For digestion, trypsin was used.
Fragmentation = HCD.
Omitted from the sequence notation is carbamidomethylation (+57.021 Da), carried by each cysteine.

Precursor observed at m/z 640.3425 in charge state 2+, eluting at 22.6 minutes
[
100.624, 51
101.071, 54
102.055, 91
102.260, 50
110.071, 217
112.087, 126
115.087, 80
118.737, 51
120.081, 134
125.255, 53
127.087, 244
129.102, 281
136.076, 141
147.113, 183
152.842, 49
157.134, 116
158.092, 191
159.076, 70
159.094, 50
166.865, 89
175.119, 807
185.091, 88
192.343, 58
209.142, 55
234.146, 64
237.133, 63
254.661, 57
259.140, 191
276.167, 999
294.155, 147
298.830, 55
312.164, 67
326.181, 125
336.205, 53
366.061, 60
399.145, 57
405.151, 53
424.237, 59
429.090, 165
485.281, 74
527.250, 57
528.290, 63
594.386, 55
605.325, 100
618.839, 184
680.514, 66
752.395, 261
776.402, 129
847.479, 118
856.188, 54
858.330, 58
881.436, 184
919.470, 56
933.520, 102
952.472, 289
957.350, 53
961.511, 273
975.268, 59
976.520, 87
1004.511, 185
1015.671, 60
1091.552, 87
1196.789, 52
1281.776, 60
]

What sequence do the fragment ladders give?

The 2+ precursor at m/z 640.3425 corresponds to a neutral mass of 1278.670 Da.

y series, C-terminal end first, starting from the mass of water plus a proton (19.018):
y1 175.119: +156.101 = R
y2 276.167: +101.048 = T
y(n) 605.325: +329.158 = unidentified residues
y(n) 752.395: +147.070 = F
y(n) 881.436: +129.041 = E
y(n) 952.472: +71.036 = A
The gap from the last y ion to the whole peptide (MH+) is 327.21, which corresponds to unidentified residues

b series | from N-terminus | start H+ (1.007):
b(n) 528.290: +527.283 = unidentified residues
b(n) 776.402: +248.112 = perhaps F + T (order unknown)
b(n) 1004.511: +228.109 = perhaps D + L/I, or E + V, or M + P (order unknown)
The gap from the last b ion to the whole peptide (MH+, less water) is 257.16, which corresponds to perhaps E + K, or R + T (order unknown)

Between the cleavages of b 776.402 and y 605.325, by the precursor mass: 101.04 = T

Sequence with mass gaps: <327.21>AEFT<228.109>TR.

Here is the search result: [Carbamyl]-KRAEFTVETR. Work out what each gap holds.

The gap of 327.21 is [Carbamyl]-KR, calculated 327.202.
The gap of 228.109 is VE, calculated 228.111.
Whole peptide: calculated 1278.668 Da, measured 1278.670.

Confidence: almost certain, 99%
Assignments: 102.055 (Imm-E) | 112.087 (Imm-R-NH3) | 120.081 (Imm-F) | 158.092 (y1-NH3) | 159.094 (y1-NH3 isotope) | 175.119 (y1) | 259.140 (y2-NH3) | 276.167 (y2) | 528.290 (b4) | 605.325 (y5) | 752.395 (y6) | 776.402 (b6) | 881.436 (y7) | 952.472 (y8) | 976.520 (a8) | 1004.511 (b8) | 1091.552 (y9-NH3)